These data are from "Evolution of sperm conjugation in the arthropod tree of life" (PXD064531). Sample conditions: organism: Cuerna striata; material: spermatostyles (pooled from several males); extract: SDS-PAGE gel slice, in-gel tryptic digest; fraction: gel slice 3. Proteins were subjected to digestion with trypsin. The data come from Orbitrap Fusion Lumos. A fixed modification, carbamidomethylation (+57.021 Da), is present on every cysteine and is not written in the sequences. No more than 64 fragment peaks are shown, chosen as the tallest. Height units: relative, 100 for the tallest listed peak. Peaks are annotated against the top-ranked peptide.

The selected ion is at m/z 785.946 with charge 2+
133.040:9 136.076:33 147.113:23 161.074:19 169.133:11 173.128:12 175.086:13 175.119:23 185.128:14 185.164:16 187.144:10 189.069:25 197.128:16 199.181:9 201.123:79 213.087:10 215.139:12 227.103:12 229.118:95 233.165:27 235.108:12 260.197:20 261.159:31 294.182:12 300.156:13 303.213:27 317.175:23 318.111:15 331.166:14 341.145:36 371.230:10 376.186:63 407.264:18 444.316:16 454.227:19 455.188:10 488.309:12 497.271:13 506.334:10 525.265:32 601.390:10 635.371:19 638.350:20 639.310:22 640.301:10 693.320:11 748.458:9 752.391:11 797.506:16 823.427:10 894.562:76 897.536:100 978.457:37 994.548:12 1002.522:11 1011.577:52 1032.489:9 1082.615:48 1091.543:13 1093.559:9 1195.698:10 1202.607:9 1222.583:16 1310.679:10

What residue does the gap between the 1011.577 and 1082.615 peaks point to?
The gap equals 71.038 and corresponds to alanine (A), which has a residue mass of 71.037.

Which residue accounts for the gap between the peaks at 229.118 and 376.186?
The gap amounts to 147.068; the matching residue is phenylalanine (F) at residue mass 147.068.

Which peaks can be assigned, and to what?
{"147.113": "y1", "201.123": "a2", "229.118": "b2", "260.197": "y2", "341.145": "internal-PDQ", "376.186": "b3", "444.316": "y4", "454.227": "internal-PDQL", "455.188": "internal-NPDQ", "525.265": "internal-PDQLA", "638.350": "internal-PDQLAL", "897.536": "y8", "994.548": "y9-NH3", "1011.577": "y9", "1082.615": "y10", "1195.698": "y11"}

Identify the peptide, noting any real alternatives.
DLFLANPDQLALLK - secure

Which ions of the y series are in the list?
y1, y2, y4, y8, y9, y10 and y11.

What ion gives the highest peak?
m/z 897.536 is labelled y8, which refers to the last 8 residues (PDQLALLK), charge 1+.